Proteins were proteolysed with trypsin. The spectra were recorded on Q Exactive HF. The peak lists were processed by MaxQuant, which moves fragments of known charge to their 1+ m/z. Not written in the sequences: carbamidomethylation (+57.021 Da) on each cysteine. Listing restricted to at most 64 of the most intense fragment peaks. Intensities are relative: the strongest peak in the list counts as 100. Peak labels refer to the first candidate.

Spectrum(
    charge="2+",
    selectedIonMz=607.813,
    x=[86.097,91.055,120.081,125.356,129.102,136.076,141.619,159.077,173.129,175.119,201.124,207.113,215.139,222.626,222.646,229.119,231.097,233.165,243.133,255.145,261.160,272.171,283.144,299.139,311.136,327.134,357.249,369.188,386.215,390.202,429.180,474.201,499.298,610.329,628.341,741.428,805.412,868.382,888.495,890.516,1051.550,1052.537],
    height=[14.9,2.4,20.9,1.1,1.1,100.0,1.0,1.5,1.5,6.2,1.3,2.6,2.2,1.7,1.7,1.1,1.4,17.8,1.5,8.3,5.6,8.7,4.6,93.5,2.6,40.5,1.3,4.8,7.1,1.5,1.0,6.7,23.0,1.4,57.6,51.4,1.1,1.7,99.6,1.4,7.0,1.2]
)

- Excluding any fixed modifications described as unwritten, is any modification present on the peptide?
  Modifications to report: none.

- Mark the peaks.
  175.12  y1
272.17  y2
386.22  y3
499.30  y4
628.34  y5
741.43  y6
888.50  y7
1051.55  y8
327.13  b2
474.20  b3
255.15  y2-NH3
369.19  y3-NH3
610.33  y5-H2O
299.14  a2
215.14  int. IE-CO
233.17  int. FI-CO
243.13  int. IE
261.16  int. FI
283.14  int. YF-CO
311.14  int. YF
390.20  int. FIE
86.10  imm. L/I
120.08  imm. F
136.08  imm. Y

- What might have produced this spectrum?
  1. YYFIEINPR	99%

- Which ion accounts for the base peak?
  The signal at m/z 136.076 corresponds to imm. Y, namely the immonium ion of tyrosine.

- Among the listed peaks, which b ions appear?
  b2 and b3.